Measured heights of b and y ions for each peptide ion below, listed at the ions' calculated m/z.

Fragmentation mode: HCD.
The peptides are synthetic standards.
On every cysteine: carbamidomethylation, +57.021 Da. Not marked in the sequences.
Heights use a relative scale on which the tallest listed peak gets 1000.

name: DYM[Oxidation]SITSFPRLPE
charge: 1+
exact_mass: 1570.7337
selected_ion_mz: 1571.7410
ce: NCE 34
peakList:
- [245.113, 193, "y2"]
- [279.098, 105, "b2"]
- [358.197, 105, "y3"]
- [426.133, 140, "b3"]
- [611.351, 1000, "y5"]
- [727.297, 105, "b6"]
- [758.420, 702, "y6"]
- [845.452, 737, "y7"]
- [946.499, 246, "y8"]
- [1059.583, 438, "y9"]
- [1146.615, 351, "y10"]
- [1214.551, 140, "b10"]
- [1456.714, 368, "y12"]

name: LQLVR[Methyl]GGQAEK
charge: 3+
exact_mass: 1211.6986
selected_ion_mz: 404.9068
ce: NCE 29
peakList:
- [147.113, 230, "y1"]
- [242.150, 140, "b2"]
- [276.155, 80, "y2"]
- [347.193, 40, "y3"]
- [380.209, 50, "y7++"]
- [429.743, 130, "y8++"]
- [486.285, 1000, "y9++"]
- [550.315, 610, "y10++"]
- [589.294, 50, "y6"]

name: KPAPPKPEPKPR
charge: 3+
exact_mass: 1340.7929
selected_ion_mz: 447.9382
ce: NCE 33
peakList:
- [175.119, 40, "y1"]
- [226.155, 130, "b2"]
- [249.163, 90, "y4++"]
- [272.172, 20, "y2"]
- [297.192, 50, "b3"]
- [358.726, 10, "b7++"]
- [362.211, 140, "y6++"]
- [394.245, 60, "b4"]
- [423.248, 40, "b8++"]
- [426.259, 20, "y7++"]
- [474.785, 60, "y8++"]
- [491.298, 30, "b5"]
- [497.319, 330, "y4"]
- [523.311, 1000, "y9++"]
- [558.830, 150, "y10++"]
- [607.356, 250, "y11++"]
- [619.393, 50, "b6"]
- [626.362, 30, "y5"]
- [723.415, 240, "y6"]
- [851.510, 20, "y7"]
- [948.562, 90, "y8"]
- [1045.615, 30, "y9"]

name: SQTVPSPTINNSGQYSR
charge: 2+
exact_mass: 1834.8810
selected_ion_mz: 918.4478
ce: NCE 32
peakList:
- [175.119, 20, "y1"]
- [216.098, 440, "b2"]
- [262.151, 20, "y2"]
- [317.146, 370, "b3"]
- [416.214, 30, "b4"]
- [425.214, 30, "y3"]
- [610.294, 60, "y5"]
- [618.802, 270, "y11++"]
- [662.318, 40, "y12++"]
- [697.326, 50, "y6"]
- [710.844, 130, "y13++"]
- [760.379, 30, "y14++"]
- [811.369, 50, "y7"]
- [925.412, 140, "y8"]
- [1038.496, 50, "y9"]
- [1139.544, 30, "y10"]
- [1236.597, 170, "y11"]
- [1323.629, 60, "y12"]
- [1420.682, 1000, "y13"]
- [1519.750, 20, "y14"]
- [1620.798, 20, "y15"]

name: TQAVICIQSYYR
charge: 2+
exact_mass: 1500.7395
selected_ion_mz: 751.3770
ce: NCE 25
peakList:
- [175.119, 40, "y1"]
- [230.114, 760, "b2"]
- [301.151, 790, "b3"]
- [338.182, 60, "y2"]
- [400.219, 490, "b4"]
- [501.246, 50, "y3"]
- [513.303, 130, "b5"]
- [551.771, 30, "y8++"]
- [588.278, 180, "y4"]
- [636.824, 30, "y10++"]
- [673.334, 70, "b6"]
- [700.853, 10, "y11++"]
- [716.336, 260, "y5"]
- [786.418, 30, "b7"]
- [829.420, 190, "y6"]
- [914.476, 10, "b8"]
- [989.451, 930, "y7"]
- [1102.535, 1000, "y8"]
- [1201.603, 390, "y9"]
- [1272.641, 690, "y10"]

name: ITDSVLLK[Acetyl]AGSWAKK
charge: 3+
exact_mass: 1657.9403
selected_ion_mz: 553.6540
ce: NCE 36
peakList:
- [147.113, 320, "y1"]
- [215.139, 350, "b2"]
- [275.208, 280, "y2"]
- [346.245, 190, "y3"]
- [459.264, 150, "y8++"]
- [515.806, 180, "y9++"]
- [516.266, 170, "b5"]
- [532.324, 140, "y4"]
- [572.348, 170, "y10++"]
- [619.356, 130, "y5"]
- [629.350, 60, "b6"]
- [665.398, 70, "y12++"]
- [676.378, 520, "y6"]
- [722.912, 120, "y13++"]
- [747.415, 960, "y7"]
- [773.435, 130, "y14++"]
- [917.520, 1000, "y8"]
- [1030.604, 710, "y9"]
- [1143.688, 560, "y10"]

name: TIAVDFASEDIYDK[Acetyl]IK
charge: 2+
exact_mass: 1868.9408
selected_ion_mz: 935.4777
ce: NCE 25
peakList:
- [147.113, 130, "y1"]
- [215.139, 600, "b2"]
- [260.197, 90, "y2"]
- [286.176, 1000, "b3"]
- [385.245, 210, "b4"]
- [430.302, 140, "y3"]
- [500.271, 200, "b5"]
- [545.329, 220, "y4"]
- [647.340, 110, "b6"]
- [685.846, 10, "y11++"]
- [708.393, 320, "y5"]
- [718.377, 80, "b7"]
- [792.893, 10, "y13++"]
- [805.409, 30, "b8"]
- [821.477, 140, "y6"]
- [828.412, 70, "y14++"]
- [934.452, 20, "b9"]
- [936.504, 680, "y7"]
- [1049.479, 50, "b10"]
- [1065.546, 240, "y8"]
- [1152.578, 840, "y9"]
- [1162.563, 40, "b11"]
- [1223.615, 610, "y10"]
- [1370.684, 320, "y11"]
- [1485.711, 550, "y12"]
- [1584.779, 130, "y13"]
- [1655.816, 130, "y14"]

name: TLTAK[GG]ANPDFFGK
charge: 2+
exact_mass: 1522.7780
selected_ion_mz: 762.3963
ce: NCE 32
peakList:
- [147.113, 130, "y1"]
- [204.134, 380, "y2"]
- [215.139, 430, "b2"]
- [316.187, 190, "b3"]
- [351.203, 370, "y3"]
- [498.271, 250, "y4"]
- [569.288, 230, "y9++"]
- [604.807, 140, "y10++"]
- [613.298, 90, "y5"]
- [629.362, 70, "b5"]
- [655.330, 140, "y11++"]
- [700.399, 60, "b6"]
- [710.351, 950, "y6"]
- [814.442, 40, "b7"]
- [824.394, 490, "y7"]
- [895.431, 1000, "y8"]
- [1137.569, 340, "y9"]
- [1173.590, 50, "b10"]
- [1208.606, 270, "y10"]
- [1309.654, 360, "y11"]

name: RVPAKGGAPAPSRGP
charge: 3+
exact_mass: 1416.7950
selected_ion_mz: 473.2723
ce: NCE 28
peakList:
- [173.092, 10, "y2"]
- [256.177, 210, "b2"]
- [257.143, 130, "y5++"]
- [276.684, 30, "b5++"]
- [305.195, 40, "b6++"]
- [333.706, 50, "b7++"]
- [341.188, 960, "y7++"]
- [369.224, 470, "b8++"]
- [376.706, 50, "y8++"]
- [417.751, 120, "b9++"]
- [424.267, 270, "b4"]
- [453.269, 320, "b10++"]
- [497.775, 30, "y11++"]
- [513.278, 790, "y5"]
- [552.362, 150, "b5"]
- [581.820, 40, "y13++"]
- [584.315, 180, "y6"]
- [609.383, 30, "b6"]
- [631.354, 30, "y14++"]
- [666.405, 50, "b7"]
- [681.368, 1000, "y7"]
- [737.442, 440, "b8"]
- [752.405, 30, "y8"]
- [809.426, 40, "y9"]
- [866.448, 80, "y10"]
- [905.532, 10, "b10"]

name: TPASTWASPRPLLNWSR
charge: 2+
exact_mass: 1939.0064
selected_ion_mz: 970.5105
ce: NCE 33
peakList:
- [175.119, 1000, "y1"]
- [199.108, 300, "b2"]
- [262.151, 170, "y2"]
- [270.145, 340, "b3"]
- [357.177, 190, "b4"]
- [448.230, 100, "y3"]
- [458.225, 150, "b5"]
- [562.273, 160, "y4"]
- [569.828, 230, "y9++"]
- [613.344, 160, "y10++"]
- [648.862, 90, "y11++"]
- [675.357, 90, "y5"]
- [715.341, 120, "b7"]
- [741.902, 190, "y12++"]
- [746.899, 100, "b14++"]
- [792.426, 180, "y13++"]
- [835.942, 110, "y14++"]
- [871.460, 210, "y15++"]
- [883.455, 80, "b16++"]
- [885.494, 720, "y7"]
- [919.987, 500, "y16++"]
- [1055.527, 200, "b10"]
- [1492.791, 100, "b14"]
- [1765.902, 220, "b16"]

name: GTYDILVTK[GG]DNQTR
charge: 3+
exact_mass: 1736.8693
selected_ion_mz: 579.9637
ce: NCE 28
peakList:
- [159.076, 370, "b2"]
- [175.119, 100, "y1"]
- [276.167, 150, "y2"]
- [322.140, 20, "b3"]
- [404.225, 100, "y3"]
- [437.167, 250, "b4"]
- [438.220, 300, "y6++"]
- [488.744, 1000, "y7++"]
- [518.268, 310, "y4"]
- [538.278, 690, "y8++"]
- [550.251, 130, "b5"]
- [594.820, 800, "y9++"]
- [633.295, 720, "y5"]
- [651.362, 400, "y10++"]
- [663.335, 50, "b6"]
- [708.876, 380, "y11++"]
- [762.403, 40, "b7"]
- [782.386, 30, "b13++"]
- [790.407, 490, "y12++"]
- [863.451, 10, "b8"]
- [875.433, 330, "y6"]
- [976.481, 960, "y7"]
- [1075.549, 440, "y8"]
- [1188.633, 130, "y9"]